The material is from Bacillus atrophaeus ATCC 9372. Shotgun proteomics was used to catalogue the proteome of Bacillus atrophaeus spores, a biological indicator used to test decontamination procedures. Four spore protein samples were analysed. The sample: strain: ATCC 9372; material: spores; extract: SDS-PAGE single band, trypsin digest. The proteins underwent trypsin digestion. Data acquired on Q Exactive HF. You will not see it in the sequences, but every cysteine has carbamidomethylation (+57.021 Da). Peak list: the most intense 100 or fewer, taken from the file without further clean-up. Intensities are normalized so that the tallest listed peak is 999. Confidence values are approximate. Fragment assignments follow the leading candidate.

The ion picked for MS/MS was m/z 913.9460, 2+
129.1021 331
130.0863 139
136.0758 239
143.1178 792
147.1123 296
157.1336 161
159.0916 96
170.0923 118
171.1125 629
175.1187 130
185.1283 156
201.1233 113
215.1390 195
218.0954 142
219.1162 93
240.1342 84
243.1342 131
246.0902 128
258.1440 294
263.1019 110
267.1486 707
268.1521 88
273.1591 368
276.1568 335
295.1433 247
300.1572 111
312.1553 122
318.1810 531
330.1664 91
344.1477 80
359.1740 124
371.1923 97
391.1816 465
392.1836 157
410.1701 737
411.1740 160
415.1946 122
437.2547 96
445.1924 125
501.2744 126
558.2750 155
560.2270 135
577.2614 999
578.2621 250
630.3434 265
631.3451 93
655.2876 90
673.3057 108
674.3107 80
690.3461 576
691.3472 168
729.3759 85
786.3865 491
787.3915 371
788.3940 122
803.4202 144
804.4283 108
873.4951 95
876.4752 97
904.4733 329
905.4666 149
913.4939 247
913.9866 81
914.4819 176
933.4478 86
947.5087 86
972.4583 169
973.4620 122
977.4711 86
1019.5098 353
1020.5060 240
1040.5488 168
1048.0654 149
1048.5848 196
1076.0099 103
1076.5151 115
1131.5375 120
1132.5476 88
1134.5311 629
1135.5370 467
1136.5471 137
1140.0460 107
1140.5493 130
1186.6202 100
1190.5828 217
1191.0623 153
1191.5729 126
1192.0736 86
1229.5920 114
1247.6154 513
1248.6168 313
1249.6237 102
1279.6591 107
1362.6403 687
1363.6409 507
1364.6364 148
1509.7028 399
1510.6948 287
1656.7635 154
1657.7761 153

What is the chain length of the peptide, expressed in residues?
It contains 15 residues.

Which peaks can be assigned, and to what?
y1 +K 147.1123
y2 +E 276.1568
y3 +D 391.1816
y4 +W 577.2614
y5 +L 690.3461
y6 +L 803.4202
y7 +T 904.4733
y8 +D 1019.5098
y9 +D 1134.5311
y10 +L 1247.6154
y11 +D 1362.6403
y12 +F 1509.7028
y13 +F 1656.7635
b2 +AV 171.1125
b3 +F 318.1810
y1-H2O 129.1021
y1-NH3 130.0863
y2-H2O 258.1440
y4-NH3 560.2270
y10-H2O 1229.5920
y11-NH3(2+) 673.3057
a2 143.1178
int. TL 215.1390
int. FD 263.1019
int. FF-CO 267.1486
int. FF 295.1433
int. DTL-H2O 312.1553
int. DTL 330.1664
int. FFD 410.1701
int. LWD 415.1946
int. LDDT 445.1924
imm(W) 159.0916
int. FF-CO iso1 268.1521
y3 iso1 392.1836
int. FFD iso1 411.1740
y4 iso1 578.2621
y5 iso1 691.3472
y6 iso1 804.4283
y8 iso1 1020.5060
y9 iso1 1135.5370
y9 iso2 1136.5471
y10 iso1 1248.6168
y10 iso2 1249.6237
y11 iso1 1363.6409
y11 iso2 1364.6364
y12 iso1 1510.6948
y13 iso1 1657.7761

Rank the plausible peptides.
AVFFDLDDTLLWDEK - 99%

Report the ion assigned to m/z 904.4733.
The peak at m/z 904.4733 is assigned to y7, which represents the last 7 residues (TLLWDEK), charge 1+.

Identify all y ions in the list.
y1, y2, y3, y4, y5, y6, y7, y8, y9, y10, y11, y12 and y13.

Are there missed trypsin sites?
None were missed.

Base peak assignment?
Identity of m/z 577.2614: y4 - the last 4 residues (WDEK), charge 1+.